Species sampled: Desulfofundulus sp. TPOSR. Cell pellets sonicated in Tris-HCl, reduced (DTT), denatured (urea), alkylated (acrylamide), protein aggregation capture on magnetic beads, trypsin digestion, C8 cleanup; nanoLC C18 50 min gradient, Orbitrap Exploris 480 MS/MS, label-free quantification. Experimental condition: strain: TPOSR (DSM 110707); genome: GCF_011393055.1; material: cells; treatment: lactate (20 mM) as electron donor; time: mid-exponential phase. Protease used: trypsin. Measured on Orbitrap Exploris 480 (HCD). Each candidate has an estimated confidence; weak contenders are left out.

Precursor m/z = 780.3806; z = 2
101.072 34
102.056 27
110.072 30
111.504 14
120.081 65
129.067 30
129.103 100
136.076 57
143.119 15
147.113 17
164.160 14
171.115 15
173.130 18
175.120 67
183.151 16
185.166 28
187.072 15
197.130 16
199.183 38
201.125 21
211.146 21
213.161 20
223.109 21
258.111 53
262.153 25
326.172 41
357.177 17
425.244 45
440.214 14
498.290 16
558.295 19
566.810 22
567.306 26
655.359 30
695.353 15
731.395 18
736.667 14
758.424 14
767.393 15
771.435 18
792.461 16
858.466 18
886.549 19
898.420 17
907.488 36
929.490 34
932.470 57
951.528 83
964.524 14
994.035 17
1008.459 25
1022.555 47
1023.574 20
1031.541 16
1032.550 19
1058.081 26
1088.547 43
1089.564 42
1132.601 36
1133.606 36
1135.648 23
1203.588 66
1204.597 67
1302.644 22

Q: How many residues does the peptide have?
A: Number of residues: 14.

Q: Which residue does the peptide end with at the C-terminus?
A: Arginine (R).

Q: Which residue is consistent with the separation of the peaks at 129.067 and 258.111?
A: The spacing comes out at 129.044. That corresponds to glutamate (E), residue mass 129.043.

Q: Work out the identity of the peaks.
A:
175.12: y1 +R
262.15: y2 +S
655.36: y5 +FFV
932.47: y7 +NY
1031.54: y8 +V
1088.55: y9 +G
1203.59: y10 +D
1302.64: y11 +V
129.07: b2 +AG
258.11: b3 +E
357.18: b4 +V
101.07: a2
102.06: imm(E)
120.08: imm(F)
136.08: imm(Y)
1032.55: y8 13C
1204.60: y10 13C

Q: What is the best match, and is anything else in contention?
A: AGEVDGVNYFFVSR 0.99

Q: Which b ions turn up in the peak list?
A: b2, b3 and b4.